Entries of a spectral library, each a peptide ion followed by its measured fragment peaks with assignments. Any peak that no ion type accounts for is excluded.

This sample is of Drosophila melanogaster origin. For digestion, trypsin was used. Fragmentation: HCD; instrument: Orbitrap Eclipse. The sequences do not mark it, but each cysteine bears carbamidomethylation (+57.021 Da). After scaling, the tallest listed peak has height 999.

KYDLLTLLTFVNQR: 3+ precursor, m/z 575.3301
175.119	99	y1
187.144	66	int. LT-CO
197.128	31	int. LT-H2O
215.139	68	int. LT
219.149	50	int. FV-CO
221.128	125	int. TF-CO
229.118	28	int. DL
247.144	33	int. FV
249.123	62	int. TF
286.152	42	y2-NH3
303.178	40	y2
332.182	43	y5++
358.702	54	b6-H2O++
392.182	46	int. YDL
400.193	71	y3-NH3
407.193	36	b3
415.245	34	b7-H2O++
417.220	344	y3
430.243	39	y7-H2O++
499.261	29	y4-NH3
502.266	85	b4-H2O
516.288	624	y4
520.276	81	b4
531.315	28	b9++
605.364	34	a5
633.360	140	b5
663.356	680	y5
706.414	40	a6
716.396	303	b6-H2O
734.407	291	b6
747.380	27	y6-NH3
764.403	999	y6
819.496	80	a7
829.480	142	b7-H2O
847.490	466	b7
859.476	117	y7-H2O
877.487	226	y7
960.574	108	b8
972.559	55	y8-H2O
990.571	30	y8
1043.612	98	b9-H2O
1061.620	36	b9
1073.607	53	y9-H2O
Confidence: very high, 99%